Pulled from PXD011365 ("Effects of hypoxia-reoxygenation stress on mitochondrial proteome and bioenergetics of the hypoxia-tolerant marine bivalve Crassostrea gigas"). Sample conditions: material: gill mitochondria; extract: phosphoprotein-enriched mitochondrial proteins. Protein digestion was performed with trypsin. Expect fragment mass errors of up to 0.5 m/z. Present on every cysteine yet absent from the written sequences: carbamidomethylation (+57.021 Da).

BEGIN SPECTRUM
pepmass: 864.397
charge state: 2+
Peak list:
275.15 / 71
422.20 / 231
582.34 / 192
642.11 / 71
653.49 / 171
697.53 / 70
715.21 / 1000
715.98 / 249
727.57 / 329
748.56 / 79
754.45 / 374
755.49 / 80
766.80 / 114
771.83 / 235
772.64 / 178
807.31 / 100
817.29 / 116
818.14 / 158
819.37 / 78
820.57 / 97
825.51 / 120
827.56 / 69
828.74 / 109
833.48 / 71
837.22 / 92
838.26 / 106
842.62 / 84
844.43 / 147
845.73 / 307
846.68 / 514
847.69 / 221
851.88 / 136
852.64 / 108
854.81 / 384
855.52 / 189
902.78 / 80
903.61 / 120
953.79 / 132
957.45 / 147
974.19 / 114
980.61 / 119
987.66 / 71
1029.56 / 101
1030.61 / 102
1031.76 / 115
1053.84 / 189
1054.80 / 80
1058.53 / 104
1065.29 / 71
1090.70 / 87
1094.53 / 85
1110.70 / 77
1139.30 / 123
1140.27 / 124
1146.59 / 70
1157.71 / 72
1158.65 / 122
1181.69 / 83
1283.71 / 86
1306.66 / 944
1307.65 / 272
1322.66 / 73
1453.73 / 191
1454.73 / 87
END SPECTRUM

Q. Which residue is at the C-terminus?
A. It is lysine (K).

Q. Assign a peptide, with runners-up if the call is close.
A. NCFPDNLITACFQK
How sure: 99%

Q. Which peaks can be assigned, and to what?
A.
b3 or y3 422.20
y4 582.34
y5 653.49
y12++ 727.57
y6 754.45
y6 M+1 755.49
a7 833.48
b7-NH3 844.43
p-H2O++ 855.52
b8-NH3 957.45
y8 980.61
b9-NH3 1058.53
y9 1094.53
b10 1146.59
y11 1306.66
y11 M+1 1307.65
b12 or y12 1453.73

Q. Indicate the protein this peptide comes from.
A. Amino acid transporter (A0A8W8MCM7), residues 155 to 168; it is shared, with other genes numbering 1.

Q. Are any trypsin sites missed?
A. No site was missed.